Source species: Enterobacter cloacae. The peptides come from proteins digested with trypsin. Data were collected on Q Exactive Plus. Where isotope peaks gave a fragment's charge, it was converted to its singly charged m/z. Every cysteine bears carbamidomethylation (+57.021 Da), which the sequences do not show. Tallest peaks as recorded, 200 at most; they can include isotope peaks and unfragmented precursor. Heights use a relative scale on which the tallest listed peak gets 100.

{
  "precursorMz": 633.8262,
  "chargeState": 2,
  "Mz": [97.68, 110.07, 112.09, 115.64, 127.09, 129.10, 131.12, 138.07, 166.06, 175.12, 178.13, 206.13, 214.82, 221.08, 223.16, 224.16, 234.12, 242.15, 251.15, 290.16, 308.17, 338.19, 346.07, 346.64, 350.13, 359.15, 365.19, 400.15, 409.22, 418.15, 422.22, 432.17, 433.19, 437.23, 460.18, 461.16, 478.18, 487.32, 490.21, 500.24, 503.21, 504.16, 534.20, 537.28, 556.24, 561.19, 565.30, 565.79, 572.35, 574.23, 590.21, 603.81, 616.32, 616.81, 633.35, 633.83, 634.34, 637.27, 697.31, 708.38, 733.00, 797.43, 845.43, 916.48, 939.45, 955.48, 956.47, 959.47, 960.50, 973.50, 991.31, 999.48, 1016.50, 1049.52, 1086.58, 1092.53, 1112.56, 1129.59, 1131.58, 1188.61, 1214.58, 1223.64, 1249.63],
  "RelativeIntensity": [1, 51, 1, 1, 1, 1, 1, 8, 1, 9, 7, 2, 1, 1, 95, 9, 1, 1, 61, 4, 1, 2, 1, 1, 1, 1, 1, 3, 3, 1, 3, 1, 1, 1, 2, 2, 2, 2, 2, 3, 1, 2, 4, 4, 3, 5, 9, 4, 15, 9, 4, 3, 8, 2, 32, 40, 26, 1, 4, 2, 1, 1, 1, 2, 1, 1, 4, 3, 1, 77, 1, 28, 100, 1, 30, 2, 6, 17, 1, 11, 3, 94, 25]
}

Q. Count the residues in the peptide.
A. The peptide is 11 residues long.

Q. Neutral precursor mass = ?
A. 1265.638 Da, the result of (m/z minus 1.00728) times 2.

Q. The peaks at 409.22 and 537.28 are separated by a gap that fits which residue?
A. gap=128.06; residue=glutamine (Q); residue mass=128.06

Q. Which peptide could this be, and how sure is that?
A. HIGGGHK[Carbamyl]QAYR
Assignment confidence: high, 90%

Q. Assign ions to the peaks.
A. 175.12 -> y1; 338.19 -> y2; 409.22 -> y3; 537.28 -> y4; 708.38 -> y5; 845.43 -> y6; 959.47 -> y8; 1016.50 -> y9; 1129.59 -> y10; 565.30 -> y10^2; 251.15 -> b2; 308.17 -> b3; 365.19 -> b4; 422.22 -> b5; 1092.53 -> b10; 999.48 -> y9-17; 500.24 -> y9-17^2; 1112.56 -> y10-17; 290.16 -> b3-18; 223.16 -> a2; 633.83 -> parent^2; 437.23 -> int. HK[Carbamyl]Q; 110.07 -> imm(H); 112.09 -> imm(R-17); 224.16 -> a2 13C

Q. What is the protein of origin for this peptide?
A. Large ribosomal subunit protein uL2 (rplB, A0AA42R262), residues 53 to 63.

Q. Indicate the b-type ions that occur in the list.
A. b2, b3, b4, b5 and b10.

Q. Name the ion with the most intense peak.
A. The ion at m/z 1016.50 is y9, corresponding to the last 9 residues (GGGHKQAYR), charge 1+.

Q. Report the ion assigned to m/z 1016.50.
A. The peak at m/z 1016.50 belongs to y9, i.e. the last 9 residues (GGGHKQAYR), charge 1+.